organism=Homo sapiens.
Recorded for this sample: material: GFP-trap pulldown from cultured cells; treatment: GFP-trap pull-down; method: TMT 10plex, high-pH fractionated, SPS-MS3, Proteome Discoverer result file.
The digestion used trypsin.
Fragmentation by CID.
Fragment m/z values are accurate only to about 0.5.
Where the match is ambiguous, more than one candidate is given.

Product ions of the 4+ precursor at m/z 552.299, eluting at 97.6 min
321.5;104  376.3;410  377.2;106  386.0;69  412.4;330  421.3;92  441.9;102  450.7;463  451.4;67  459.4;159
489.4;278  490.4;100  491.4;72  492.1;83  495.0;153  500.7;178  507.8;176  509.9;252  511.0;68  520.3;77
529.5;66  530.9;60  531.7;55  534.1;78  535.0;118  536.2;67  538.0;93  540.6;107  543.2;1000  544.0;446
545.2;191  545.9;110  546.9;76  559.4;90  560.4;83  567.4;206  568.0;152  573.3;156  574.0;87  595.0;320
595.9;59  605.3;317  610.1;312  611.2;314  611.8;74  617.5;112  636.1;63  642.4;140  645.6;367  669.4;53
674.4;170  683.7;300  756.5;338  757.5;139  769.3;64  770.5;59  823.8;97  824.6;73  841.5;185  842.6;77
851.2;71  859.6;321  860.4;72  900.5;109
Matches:
- [TMT6plex]-GPDGLTAFEATDNQAIK[TMT6plex] (secure)
PTMs: a TMT 6/10/11-plex tag on the N-terminus and a TMT 6/10/11-plex tag on K17; Formula: C91[13C]8H158N22[15N]2O32; Matched intensity: 33%; Backbone bonds with an ion: 8 of 16; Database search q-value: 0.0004; Protein match: Myotrophin (MTPN, P58546); Species: Homo sapiens; Neutral mass: 2205.167 Da; Residues the ladder does not order: G1-L5, T6-A7, D12-A15
Fragment annotation: 376.3 = y1 | 489.4 = y2 | 459.4 = y6^2 | 509.9 = y7^2 | 610.1 = y9^2 | 683.7 = y10^2 | 669.4 = b5 | 841.5 = b7 | 495.0 = b8^2 | 559.4 = b9^2 | 595.0 = b10^2 | 645.6 = b11^2 | 859.6 = b15^2 | 900.5 = y6-17 | 377.2 = y1 iso1 | 490.4 = y2 iso1 | 842.6 = b7 iso1